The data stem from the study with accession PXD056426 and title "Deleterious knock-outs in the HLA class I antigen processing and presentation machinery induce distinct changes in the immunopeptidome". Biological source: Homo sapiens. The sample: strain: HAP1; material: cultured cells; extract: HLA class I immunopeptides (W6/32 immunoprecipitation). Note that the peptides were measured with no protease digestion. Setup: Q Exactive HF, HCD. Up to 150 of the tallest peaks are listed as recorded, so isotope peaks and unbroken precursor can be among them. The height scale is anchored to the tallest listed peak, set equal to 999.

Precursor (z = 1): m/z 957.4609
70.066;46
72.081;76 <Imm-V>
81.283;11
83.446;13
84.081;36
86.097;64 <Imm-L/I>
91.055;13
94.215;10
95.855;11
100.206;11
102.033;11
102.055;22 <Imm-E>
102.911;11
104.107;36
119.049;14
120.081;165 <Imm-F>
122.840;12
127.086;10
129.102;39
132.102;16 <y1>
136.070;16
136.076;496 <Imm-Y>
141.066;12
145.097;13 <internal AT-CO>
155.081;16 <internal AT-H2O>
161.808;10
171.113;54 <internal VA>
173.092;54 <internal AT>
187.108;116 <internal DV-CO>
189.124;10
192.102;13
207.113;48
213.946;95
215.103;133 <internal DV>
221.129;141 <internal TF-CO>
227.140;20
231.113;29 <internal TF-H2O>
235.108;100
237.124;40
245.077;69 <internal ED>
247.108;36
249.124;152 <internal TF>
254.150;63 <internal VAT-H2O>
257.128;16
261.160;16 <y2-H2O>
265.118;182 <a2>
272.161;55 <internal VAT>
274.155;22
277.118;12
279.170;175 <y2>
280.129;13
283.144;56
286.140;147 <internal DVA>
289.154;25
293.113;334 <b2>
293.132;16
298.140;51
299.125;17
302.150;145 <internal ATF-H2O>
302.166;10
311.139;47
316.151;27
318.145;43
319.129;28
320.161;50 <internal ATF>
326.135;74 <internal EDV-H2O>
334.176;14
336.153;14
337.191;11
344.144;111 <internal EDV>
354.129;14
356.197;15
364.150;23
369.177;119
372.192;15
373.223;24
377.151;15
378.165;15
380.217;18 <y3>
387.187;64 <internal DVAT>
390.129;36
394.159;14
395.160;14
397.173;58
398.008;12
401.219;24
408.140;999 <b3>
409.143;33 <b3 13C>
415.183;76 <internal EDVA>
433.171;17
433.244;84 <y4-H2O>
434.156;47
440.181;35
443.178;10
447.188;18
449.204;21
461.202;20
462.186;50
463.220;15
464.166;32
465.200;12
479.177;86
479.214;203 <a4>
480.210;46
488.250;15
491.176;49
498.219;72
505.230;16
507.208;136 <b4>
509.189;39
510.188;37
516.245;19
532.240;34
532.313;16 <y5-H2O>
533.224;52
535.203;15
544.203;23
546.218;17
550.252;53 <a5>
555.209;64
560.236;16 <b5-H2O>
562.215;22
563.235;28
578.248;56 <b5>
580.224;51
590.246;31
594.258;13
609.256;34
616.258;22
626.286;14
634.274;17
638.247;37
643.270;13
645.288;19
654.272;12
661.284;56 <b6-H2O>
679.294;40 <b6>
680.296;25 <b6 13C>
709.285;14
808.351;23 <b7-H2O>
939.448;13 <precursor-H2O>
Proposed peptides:
1) YEDVATFL - 0.98
Chemical formula: C45H64N8O15
Calculated mass: 956.4491 Da
Bond coverage: 6 of 7
Protein: U5 small nuclear ribonucleoprotein 200 kDa helicase (SNRNP200, O75643)
Protein's organism: Homo sapiens
Measured neutral mass: 956.454 Da